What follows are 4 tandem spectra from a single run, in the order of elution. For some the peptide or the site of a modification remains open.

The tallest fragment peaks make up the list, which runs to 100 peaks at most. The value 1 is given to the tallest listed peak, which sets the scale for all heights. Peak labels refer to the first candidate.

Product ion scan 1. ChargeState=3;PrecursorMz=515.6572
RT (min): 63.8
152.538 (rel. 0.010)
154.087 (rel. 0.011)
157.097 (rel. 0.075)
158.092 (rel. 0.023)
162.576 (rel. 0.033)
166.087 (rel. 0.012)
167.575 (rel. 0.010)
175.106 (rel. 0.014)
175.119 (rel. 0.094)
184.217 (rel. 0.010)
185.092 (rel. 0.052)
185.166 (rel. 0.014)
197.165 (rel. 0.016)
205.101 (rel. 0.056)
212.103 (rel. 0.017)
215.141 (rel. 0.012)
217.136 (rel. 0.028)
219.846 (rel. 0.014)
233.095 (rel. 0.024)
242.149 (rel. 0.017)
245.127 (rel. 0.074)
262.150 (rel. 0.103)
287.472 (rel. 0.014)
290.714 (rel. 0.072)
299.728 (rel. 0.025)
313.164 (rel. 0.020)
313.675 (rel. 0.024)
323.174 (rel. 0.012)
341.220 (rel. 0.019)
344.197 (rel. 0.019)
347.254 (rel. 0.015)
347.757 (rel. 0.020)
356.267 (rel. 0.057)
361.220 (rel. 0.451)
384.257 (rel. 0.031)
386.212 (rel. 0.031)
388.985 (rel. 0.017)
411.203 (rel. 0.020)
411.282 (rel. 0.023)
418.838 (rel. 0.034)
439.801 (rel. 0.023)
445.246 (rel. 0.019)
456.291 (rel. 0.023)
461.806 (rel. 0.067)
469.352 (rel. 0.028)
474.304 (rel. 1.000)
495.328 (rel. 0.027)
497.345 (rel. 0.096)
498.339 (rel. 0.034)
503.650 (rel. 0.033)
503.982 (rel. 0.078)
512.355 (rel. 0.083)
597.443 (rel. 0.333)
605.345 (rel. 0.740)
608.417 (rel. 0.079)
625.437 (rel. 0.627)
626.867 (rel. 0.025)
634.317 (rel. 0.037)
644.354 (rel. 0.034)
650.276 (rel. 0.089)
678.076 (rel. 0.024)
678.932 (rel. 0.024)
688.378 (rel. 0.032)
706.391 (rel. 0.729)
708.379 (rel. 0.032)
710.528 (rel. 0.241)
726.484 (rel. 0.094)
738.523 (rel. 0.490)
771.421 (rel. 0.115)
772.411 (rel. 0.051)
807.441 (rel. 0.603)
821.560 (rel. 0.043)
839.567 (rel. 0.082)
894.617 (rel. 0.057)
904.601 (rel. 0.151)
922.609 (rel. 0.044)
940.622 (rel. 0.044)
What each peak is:
175.119 y(1)+ +R
262.150 y(2)+ +S
361.220 y(3)+ +V
474.304 y(4)+ +L
605.345 y(5)+ +M
706.391 y(6)+ +T
807.441 y(7)+ +T
512.355 b(5)+
625.437 b(6)+ +I
738.523 b(7)+ +L
839.567 b(8)+ +T
940.622 b(9)+ +T
158.092 y(1)-NH3+
245.127 y(2)-NH3+
344.197 y(3)-NH3+
456.291 y(4)-H2O+
688.378 y(6)-H2O+
495.328 b(5)-NH3+
608.417 b(6)-NH3+
821.560 b(8)-H2O+
411.282 b(8)-H2O++
922.609 b(9)-H2O+
461.806 b(9)-H2O++
597.443 a(6)+
710.528 a(7)+
205.101 int(TM-CO)
215.141 int(LT)
233.095 int(TM)
242.149 int(GAI)
445.246 int(TMLV)
Likeliest peptide: K[Methyl]LKGAILTTMLVSR
Reliability: 45%
Other candidates: KLK[Methyl]GAILTTMLVSR (prob. 45%); none of these (prob. 10%)
Observed mass: 1543.950 Da

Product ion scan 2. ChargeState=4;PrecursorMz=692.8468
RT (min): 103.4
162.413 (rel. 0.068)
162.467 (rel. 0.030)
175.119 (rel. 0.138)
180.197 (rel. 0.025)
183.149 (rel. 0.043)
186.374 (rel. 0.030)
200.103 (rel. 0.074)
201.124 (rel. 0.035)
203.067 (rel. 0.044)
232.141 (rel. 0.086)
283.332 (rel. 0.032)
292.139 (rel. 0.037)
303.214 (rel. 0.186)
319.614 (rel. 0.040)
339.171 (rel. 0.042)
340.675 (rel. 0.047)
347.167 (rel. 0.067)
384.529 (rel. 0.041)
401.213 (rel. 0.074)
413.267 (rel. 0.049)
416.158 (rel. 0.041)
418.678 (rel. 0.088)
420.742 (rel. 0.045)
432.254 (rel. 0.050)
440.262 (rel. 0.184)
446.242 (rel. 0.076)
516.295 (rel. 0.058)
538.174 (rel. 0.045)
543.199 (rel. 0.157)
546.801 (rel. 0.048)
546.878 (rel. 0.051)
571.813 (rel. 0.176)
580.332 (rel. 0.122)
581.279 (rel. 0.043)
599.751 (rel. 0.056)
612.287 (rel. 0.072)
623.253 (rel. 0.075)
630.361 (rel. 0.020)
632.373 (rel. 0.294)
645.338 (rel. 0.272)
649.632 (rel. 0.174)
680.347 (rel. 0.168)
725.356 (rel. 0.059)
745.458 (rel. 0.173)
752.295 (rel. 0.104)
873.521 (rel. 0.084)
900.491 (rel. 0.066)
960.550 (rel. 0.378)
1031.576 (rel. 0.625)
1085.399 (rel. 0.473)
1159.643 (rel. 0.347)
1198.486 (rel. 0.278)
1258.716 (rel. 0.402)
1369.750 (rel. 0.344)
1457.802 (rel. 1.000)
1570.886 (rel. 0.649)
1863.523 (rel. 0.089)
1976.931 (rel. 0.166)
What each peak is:
175.119 y(1)+ +R
303.214 y(2)+ +K
432.254 y(3)+ +E
632.373 y(5)+ +TV
745.458 y(6)+ +I
873.521 y(7)+ +Q
960.550 y(8)+ +S
1031.576 y(9)+ +A
516.295 y(9)++
1159.643 y(10)+ +Q
580.332 y(10)++
1258.716 y(11)+ +V
1457.802 y(13)+ +AQ
1570.886 y(14)+ +L
623.253 b(5)+
752.295 b(6)+ +E
1085.399 b(9)+ +MSD
543.199 b(9)++
1198.486 b(10)+ +L
599.751 b(10)++
571.813 y(10)-NH3++
1369.750 y(12)-NH3+
200.103 int(AQ)
201.124 int(TV)
203.067 int(SD)
Likeliest peptide: NNHQEEMSDLLAQVQASQITVEKR
Reliability: 75%
Other candidates: none of these (prob. 25%)
Observed mass: 2767.358 Da

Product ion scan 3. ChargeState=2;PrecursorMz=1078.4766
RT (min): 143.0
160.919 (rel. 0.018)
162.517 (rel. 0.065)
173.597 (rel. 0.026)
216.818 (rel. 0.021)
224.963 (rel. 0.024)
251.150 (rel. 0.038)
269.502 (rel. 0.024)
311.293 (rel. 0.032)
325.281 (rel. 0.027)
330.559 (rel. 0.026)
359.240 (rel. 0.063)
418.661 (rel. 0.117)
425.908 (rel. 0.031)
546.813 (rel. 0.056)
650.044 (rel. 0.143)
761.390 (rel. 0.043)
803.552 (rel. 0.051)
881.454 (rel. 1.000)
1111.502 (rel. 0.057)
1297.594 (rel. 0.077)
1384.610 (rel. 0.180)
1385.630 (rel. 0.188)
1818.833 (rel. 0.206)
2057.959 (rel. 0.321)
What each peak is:
359.240 y(3)+ +IAR
881.454 y(7)+
1111.502 y(9)+ +DD
1297.594 y(10)+ +W
1384.610 y(11)+ +S
1818.833 y(15)+
761.390 b(8)-H3PO4+
251.150 int(HL)
Likeliest peptide: LGS[Phospho]PSHLSWDDPFYDIAR
Reliability: 85%
Other candidates: LGSPS[Phospho]HLSWDDPFYDIAR (prob. 5%)
Elemental formula: C95H135N24O32P | Error: -1.2 ppm | Explained intensity: 59% | From protein: Rho GTPase-activating protein 1-like (LOC113051460, A0A6P6KFY1) | Observed mass: 2154.939 Da

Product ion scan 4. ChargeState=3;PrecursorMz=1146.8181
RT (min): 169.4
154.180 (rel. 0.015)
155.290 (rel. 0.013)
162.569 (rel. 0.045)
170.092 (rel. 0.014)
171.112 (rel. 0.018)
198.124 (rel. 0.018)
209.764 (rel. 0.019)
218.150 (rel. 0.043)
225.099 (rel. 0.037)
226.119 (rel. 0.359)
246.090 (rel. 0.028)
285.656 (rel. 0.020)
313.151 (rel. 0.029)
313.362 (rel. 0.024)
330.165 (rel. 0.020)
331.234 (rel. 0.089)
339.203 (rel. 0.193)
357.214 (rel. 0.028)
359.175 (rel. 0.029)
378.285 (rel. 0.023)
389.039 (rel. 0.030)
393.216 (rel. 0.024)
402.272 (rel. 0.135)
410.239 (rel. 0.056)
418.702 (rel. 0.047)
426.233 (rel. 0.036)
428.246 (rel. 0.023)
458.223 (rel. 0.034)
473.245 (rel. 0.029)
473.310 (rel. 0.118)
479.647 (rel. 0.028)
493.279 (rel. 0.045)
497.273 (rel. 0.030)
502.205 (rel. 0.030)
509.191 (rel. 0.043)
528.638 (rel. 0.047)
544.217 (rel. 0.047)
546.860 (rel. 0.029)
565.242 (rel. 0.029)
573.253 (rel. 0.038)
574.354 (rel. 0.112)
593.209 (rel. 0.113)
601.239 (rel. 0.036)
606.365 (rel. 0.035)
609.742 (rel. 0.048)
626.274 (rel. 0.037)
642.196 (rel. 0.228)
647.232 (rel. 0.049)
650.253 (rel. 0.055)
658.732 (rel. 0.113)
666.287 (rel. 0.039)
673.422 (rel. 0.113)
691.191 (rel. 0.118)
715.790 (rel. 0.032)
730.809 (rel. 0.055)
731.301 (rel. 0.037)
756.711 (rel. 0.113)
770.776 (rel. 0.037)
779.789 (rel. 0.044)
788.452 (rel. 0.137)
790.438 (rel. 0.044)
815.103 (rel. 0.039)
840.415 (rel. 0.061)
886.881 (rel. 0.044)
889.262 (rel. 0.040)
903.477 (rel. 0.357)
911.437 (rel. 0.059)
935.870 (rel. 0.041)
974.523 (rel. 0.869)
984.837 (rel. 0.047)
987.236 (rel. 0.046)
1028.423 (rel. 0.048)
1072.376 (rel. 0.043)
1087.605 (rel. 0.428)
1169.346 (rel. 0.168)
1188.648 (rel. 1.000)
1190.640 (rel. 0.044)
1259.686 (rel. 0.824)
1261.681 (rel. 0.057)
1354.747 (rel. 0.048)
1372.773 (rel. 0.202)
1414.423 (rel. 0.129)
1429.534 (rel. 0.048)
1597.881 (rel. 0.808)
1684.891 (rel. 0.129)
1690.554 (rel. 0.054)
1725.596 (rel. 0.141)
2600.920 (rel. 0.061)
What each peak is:
218.150 y(2)+ +AK
331.234 y(3)+ +L
402.272 y(4)+ +A
473.310 y(5)+ +A
574.354 y(6)+ +T
673.422 y(7)+ +V
788.452 y(8)+ +D
903.477 y(9)+ +D
974.523 y(10)+ +A
1087.605 y(11)+ +L
1188.648 y(12)+ +T
1259.686 y(13)+ +A
1372.773 y(14)+ +L
1597.881 y(16)+ +PQ
1684.891 y(17)+ +S
225.099 b(2)+ +HS
509.191 b(4)+ +HM[Oxidation]
987.236 b(8)+
691.191 b(11)++ +S[Phospho]IN
756.711 b(12)++ +M
1354.747 y(14)-H2O+
790.438 y(16)-H2O++
246.090 b(4)-H2O++
889.262 b(8)-H3PO4+
528.638 b(9)-H3PO4++
1169.346 b(10)-H3PO4+
642.196 b(11)-H3PO4++
1414.423 b(12)-H3PO4+
198.124 int(PQ-CO)
226.119 int(PQ)
313.151 int(SPQ)
330.165 int(LES)
339.203 int(PQL)
357.214 int(ATLA)
359.175 int(INM)
410.239 int(PQLA)
426.233 int(SPQL)
Likeliest peptide: HSHM[Oxidation]S[Phospho]S[Phospho]SGS[Phospho]INMLESPQLATLADDVTAALAK
Reliability: 15%
Other candidates: HSHM[Oxidation]SS[Phospho]S[Phospho]GS[Phospho]INMLESPQLATLADDVTAALAK (prob. 15%); HSHM[Oxidation]S[Phospho]SS[Phospho]GS[Phospho]INMLESPQLATLADDVTAALAK (prob. 15%); none of these (prob. 55%)
Observed mass: 3437.432 Da

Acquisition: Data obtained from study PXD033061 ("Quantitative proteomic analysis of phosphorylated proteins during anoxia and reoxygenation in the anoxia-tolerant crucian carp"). The sample material stems from Carassius carassius. The sample: material: brain; extract: phosphopeptides (TiO2 enrichment). Digestion protease: trypsin. The data come from Q Exactive.